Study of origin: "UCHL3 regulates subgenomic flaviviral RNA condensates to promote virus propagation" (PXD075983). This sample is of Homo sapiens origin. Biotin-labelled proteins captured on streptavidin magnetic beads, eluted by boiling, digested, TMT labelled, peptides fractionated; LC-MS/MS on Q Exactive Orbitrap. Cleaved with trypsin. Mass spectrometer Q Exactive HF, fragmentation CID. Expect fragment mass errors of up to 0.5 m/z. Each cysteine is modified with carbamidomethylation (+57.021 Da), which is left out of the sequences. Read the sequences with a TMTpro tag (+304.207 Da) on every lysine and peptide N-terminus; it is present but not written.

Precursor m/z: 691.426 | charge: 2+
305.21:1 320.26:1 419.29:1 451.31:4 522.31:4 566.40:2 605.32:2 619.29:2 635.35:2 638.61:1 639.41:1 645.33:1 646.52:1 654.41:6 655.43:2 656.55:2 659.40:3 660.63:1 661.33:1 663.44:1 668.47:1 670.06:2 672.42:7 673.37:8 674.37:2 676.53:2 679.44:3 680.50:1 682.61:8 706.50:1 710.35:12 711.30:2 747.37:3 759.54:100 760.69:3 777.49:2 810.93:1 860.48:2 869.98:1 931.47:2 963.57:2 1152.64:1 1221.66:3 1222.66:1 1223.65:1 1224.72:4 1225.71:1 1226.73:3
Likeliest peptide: NWAAIAK
Reliability: 90%
Calculated mass: 1380.8375 Da
Bonds covered: 4 of 6
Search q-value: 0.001
Precursor neutral mass: 1380.837 Da
What each peak is:
* 451.31 = y1
* 522.31 = y2
* 635.35 = y3
* 659.40 = b3-17
* 676.53 = b3
* 682.61 = precursor-18(2+)
* 747.37 = b4
* 759.54 = y5-18
* 760.69 = y5-18 iso1
* 860.48 = b5